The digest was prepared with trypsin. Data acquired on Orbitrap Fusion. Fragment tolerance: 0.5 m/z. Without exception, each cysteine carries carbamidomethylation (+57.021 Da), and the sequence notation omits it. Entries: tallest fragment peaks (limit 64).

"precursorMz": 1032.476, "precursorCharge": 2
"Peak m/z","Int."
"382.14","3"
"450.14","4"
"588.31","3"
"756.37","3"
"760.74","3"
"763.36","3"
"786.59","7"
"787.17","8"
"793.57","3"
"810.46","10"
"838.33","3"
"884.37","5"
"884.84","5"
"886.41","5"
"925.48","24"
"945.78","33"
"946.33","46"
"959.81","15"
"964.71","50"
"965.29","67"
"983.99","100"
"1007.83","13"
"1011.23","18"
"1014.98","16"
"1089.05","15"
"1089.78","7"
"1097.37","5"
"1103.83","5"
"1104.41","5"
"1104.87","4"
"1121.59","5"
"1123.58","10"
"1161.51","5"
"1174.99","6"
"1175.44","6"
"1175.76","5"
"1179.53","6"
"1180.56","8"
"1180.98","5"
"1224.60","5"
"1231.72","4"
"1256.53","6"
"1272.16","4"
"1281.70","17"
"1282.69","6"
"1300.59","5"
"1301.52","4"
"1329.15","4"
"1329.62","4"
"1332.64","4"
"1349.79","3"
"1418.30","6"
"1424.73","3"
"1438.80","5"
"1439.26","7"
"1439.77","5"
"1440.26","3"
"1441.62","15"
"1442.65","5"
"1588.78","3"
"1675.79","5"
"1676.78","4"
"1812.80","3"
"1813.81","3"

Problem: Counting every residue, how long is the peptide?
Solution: The peptide has 18 residues.

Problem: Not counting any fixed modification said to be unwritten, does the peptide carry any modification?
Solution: No, none to report.

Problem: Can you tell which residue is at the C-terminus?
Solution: K (lysine).

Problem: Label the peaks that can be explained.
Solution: 810.46 is y7, 925.48 is y8 +D, 1123.58 is y10 +VV, 1224.60 is y11 +T, 1281.70 is y12 +G, 1441.62 is y13 +C, 1588.78 is y14 +F, 1675.79 is y15 +S, 1424.73 is y13-NH3, 959.81 is y17-H2O++, 1121.59 is b10-H2O, 1812.80 is b16-H2O, 1282.69 is y12 isotope, 1442.65 is y13 isotope, 1676.78 is y15 isotope

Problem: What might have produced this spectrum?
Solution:
  QLFSFCGTVVDCSITDSK | confident

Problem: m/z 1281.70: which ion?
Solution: m/z 1281.70 represents y12, namely the last 12 residues (GTVVDCSITDSK), charge 1+.